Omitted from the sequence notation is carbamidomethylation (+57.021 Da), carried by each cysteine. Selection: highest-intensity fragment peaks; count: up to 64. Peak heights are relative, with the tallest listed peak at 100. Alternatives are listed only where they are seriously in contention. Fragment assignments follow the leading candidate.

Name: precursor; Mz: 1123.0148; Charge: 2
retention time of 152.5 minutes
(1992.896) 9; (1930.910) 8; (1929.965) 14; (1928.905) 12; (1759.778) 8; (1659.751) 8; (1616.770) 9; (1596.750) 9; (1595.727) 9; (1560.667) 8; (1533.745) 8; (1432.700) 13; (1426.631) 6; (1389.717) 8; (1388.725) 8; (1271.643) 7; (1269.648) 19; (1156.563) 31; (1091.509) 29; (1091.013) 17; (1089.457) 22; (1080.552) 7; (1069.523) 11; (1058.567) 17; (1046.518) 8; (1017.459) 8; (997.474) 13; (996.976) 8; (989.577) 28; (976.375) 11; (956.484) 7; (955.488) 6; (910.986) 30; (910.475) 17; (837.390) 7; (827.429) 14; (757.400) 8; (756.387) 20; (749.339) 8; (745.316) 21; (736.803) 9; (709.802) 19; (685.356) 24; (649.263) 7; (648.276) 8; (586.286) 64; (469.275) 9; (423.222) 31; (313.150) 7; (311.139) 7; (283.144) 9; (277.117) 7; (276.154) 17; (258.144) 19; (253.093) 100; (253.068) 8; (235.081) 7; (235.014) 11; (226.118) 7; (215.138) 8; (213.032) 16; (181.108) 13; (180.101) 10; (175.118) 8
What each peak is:
276.154 y2
423.222 y3
586.286 y4
685.356 y5
756.387 y6
827.429 y7
955.488 y8
1069.523 y9
1156.563 y10
1269.648 y11
1432.700 y12
1533.745 y13
996.976 y17(2+)
253.093 b2
976.375 b8
1089.457 b9
709.802 b12(2+)
745.316 b13(2+)
1560.667 b14
1659.751 b15
258.144 y2-18
235.081 b2-18
648.276 b6-64
736.803 b13-17(2+)
1091.013 precursor-64(2+)
277.117 int(FE)
283.144 int(YF-28)
311.139 int(YF)
313.150 int(PTN)
956.484 y8 13C
997.474 y17(2+) 13C
1091.509 precursor-64(2+) 13C
Peptide candidates:
1. HDPTNM(+15.99)TYLSNQAAVYFEK	0.99
Mods: oxidation on M6 | Matched intensity: 63% | Cleavages seen: 13 of 18 | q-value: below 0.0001 | Protein: Stress-induced-phosphoprotein 1 (stip1, Q5RKM3) | Location: 253-271 | Neutral mass: 2244.015 Da | Order taken from the database: H1-D2, P3-M6, E18-K19

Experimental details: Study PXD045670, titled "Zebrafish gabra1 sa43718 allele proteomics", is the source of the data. The sample material stems from Danio rerio. Sample details: material: whole brain homogenate. The protease here was trypsin. Measurements were performed with Q Exactive as the instrument.